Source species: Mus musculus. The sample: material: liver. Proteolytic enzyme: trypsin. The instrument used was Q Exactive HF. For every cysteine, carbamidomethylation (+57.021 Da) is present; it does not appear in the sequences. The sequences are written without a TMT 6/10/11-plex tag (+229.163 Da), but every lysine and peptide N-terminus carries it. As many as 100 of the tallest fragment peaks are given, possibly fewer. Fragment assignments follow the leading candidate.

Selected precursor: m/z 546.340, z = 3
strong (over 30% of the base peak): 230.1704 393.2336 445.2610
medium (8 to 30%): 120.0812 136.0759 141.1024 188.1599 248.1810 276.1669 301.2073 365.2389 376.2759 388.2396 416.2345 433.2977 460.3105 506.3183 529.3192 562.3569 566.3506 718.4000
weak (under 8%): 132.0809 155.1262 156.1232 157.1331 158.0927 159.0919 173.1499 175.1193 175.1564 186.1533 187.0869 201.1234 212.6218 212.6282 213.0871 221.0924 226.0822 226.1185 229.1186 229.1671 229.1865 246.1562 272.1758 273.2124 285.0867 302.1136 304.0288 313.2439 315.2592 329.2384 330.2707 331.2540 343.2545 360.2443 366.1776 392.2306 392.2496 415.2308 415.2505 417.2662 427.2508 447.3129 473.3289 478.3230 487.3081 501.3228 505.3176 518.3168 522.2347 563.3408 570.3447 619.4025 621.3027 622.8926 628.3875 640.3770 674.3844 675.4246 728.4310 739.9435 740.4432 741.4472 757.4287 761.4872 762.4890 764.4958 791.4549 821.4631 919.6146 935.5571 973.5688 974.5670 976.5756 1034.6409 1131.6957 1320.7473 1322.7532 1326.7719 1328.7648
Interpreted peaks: 376.2759 y1, 562.3569 y2, 919.6146 y3, 460.3105 y3²⁺, 1034.6409 y4, 1131.6957 y5, 566.3506 y5²⁺, 622.8926 y6²⁺, 393.2336 b1, 506.3183 b2, 718.4000 b4, 365.2389 a1, 478.3230 a2, 570.3447 int. PDK, 136.0759 immonium Y, 159.0919 immonium W, 230.1704 tag ion
Rank 1: YIPDKWK (99%)
Theoretical neutral mass: 1635.9957 Da
Backbone bonds with an ion: 6 of 6
Organism: Mus musculus
Neutral mass: 1635.998 Da
Order not shown by the fragments: none